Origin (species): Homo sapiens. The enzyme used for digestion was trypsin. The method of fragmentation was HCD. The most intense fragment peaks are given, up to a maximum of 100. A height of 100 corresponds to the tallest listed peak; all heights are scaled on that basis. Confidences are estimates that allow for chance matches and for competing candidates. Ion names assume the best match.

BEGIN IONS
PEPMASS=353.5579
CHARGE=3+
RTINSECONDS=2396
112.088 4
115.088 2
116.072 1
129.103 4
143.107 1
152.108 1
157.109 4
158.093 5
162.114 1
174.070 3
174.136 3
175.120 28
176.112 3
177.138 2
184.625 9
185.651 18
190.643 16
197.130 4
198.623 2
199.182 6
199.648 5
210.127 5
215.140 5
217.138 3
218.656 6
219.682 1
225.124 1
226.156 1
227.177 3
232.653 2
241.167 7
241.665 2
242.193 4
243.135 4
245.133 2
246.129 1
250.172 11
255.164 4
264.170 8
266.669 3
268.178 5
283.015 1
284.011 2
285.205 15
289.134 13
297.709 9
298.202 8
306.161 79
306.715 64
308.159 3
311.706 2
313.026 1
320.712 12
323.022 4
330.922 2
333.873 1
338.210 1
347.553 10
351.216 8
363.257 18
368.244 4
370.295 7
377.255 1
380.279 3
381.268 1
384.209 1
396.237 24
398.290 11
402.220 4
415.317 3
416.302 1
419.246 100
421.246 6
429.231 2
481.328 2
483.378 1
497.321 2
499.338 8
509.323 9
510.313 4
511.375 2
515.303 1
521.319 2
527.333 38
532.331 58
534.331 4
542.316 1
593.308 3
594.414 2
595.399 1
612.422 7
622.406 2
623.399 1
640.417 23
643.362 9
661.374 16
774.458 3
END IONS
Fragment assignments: 175.120 y1 | 306.161 y2 | 419.246 y3 | 210.127 y3++ | 532.331 y4 | 266.669 y4++ | 661.374 y5 | 774.458 y6 | 285.205 b2 | 143.107 b2++ | 398.290 b3 | 199.648 b3++ | 527.333 b4 | 264.170 b4++ | 640.417 b5 | 320.712 b5++ | 377.255 b6++ | 157.109 y1-H2O | 158.093 y1-NH3 | 289.134 y2-NH3 | 402.220 y3-NH3 | 515.303 y4-NH3 | 643.362 y5-H2O | 268.178 b2-NH3 | 380.279 b3-H2O | 190.643 b3-H2O++ | 509.323 b4-H2O | 255.164 b4-H2O++ | 622.406 b5-H2O | 311.706 b5-H2O++ | 370.295 a3 | 499.338 a4 | 612.422 a5 | 347.553 p-H2O+++ | 199.182 int LI-CO | 215.140 int LE-CO | 217.138 int IM-CO | 225.124 int LE-H2O | 227.177 int LI | 243.135 int LE | 245.133 int IM | 112.088 imm R-NH3
Peptide: RKLELIMR
Certainty: almost certain, 99%
Mods: none
Share of listed intensity explained: 66%
Cleavages seen: 6 of 7
Source protein: Cytochrome P450 4F12 (CYP4F12, Q9HCS2)
Protein positions: 500-507
Organism: Homo sapiens
Measured neutral mass: 1057.652 Da
Order not shown by the fragments: R1-K2